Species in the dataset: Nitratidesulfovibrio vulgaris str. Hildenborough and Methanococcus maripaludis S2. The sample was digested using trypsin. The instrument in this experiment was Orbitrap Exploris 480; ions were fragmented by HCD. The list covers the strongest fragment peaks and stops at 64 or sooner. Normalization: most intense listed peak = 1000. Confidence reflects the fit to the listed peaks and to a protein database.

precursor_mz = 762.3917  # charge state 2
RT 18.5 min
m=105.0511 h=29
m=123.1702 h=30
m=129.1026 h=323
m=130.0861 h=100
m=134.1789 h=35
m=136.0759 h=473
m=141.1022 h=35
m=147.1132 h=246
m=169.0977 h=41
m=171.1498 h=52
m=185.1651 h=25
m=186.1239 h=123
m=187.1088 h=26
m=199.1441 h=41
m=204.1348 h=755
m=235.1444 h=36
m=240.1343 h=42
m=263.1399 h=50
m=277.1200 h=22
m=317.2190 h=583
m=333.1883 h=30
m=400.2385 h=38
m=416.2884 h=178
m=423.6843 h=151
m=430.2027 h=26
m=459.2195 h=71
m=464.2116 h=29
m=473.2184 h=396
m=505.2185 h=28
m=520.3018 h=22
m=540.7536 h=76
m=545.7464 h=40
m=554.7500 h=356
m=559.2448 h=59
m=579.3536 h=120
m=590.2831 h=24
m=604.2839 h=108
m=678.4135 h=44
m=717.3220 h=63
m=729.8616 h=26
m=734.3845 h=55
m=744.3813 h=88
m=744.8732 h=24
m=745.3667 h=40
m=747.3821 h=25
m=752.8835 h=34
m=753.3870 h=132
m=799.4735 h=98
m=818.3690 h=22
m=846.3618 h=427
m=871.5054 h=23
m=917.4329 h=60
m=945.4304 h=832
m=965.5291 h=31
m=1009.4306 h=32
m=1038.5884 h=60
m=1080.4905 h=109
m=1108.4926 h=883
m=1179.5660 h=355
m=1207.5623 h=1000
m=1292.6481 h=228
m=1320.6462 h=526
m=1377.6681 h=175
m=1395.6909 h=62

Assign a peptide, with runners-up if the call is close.
ASRDESAEVYVIGK (secure)

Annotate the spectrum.
1207.5623 b11
1108.4926 b10
945.4304 b9
204.1348 y2
317.2190 y3
1320.6462 b12
136.0759 imm(Y)
846.3618 b8
473.2184 b9 2+
554.7500 b10 2+
1179.5660 a11
129.1026 y1-H2O
147.1132 y1
1292.6481 a12
416.2884 y4
1377.6681 b13
423.6843 b8 2+
753.3870 p-H2O 2+
186.1239 y2-H2O
579.3536 y5
604.2839 b11 2+
130.0861 y1-NH3
717.3220 b7
917.4329 a9
559.2448 b5
263.1399 VY internal
678.4135 y6
545.7464 b10-H2O 2+
235.1444 VY-CO internal
965.5291 y9
464.2116 b9-H2O 2+
187.1088 y2-NH3
430.2027 b4
818.3690 a8